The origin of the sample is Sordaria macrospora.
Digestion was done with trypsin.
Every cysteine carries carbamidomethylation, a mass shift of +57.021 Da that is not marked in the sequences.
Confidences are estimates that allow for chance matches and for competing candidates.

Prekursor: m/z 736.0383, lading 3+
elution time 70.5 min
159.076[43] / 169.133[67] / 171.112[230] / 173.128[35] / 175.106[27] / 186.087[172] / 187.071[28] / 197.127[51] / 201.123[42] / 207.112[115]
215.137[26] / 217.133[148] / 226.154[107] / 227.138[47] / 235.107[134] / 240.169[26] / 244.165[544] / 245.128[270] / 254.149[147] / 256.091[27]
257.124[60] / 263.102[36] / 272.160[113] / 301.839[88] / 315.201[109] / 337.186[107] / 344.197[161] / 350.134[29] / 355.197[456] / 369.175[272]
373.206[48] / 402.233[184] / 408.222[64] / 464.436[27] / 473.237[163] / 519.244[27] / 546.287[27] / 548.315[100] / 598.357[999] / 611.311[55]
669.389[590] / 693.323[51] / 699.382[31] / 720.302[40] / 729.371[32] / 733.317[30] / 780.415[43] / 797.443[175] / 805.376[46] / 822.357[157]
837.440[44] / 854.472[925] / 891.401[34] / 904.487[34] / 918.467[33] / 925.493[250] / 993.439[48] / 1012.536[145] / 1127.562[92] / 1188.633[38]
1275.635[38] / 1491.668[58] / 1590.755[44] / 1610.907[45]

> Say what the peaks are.
y2 +PK at 244.165, y3 +A at 315.201, y4 +S at 402.233, y6 +PV at 598.357, y7 +A at 669.389, y8 +Q at 797.443, y9 +G at 854.472, y11 +SA at 1012.536, y12 +D at 1127.562, b2 +GI at 171.112, b3 +T at 272.160, b4 +T at 373.206, y2-H2O at 226.154, y2-NH3 at 227.138, y8-NH3 at 780.415, y9-NH3 at 837.440, b3-H2O at 254.149, b4-H2O at 355.197, b16-H2O at 1590.755, internal SA at 159.076, internal PV-CO at 169.133, internal GQ at 186.087, internal PV at 197.127, internal SF-CO at 207.112, internal IT at 215.137, internal PF-CO at 217.133, internal SF at 235.107, internal PF at 245.128, internal AGQ at 257.124, internal FD at 263.102, internal PFV at 344.197, internal SFD at 350.134, internal PFVE at 473.237

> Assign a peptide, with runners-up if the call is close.
GITTPFVESFDSAGQAPVSAPK - 99%

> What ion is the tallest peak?
Peak m/z 598.357 -> y6: the last 6 residues (PVSAPK), charge 1+.

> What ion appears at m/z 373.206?
The signal at m/z 373.206 is annotated b4: the first 4 residues (GITT), charge 1+.

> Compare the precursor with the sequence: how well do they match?
The calculated m/z comes out at 736.0391, for an error of -1.0 ppm.

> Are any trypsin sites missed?
No.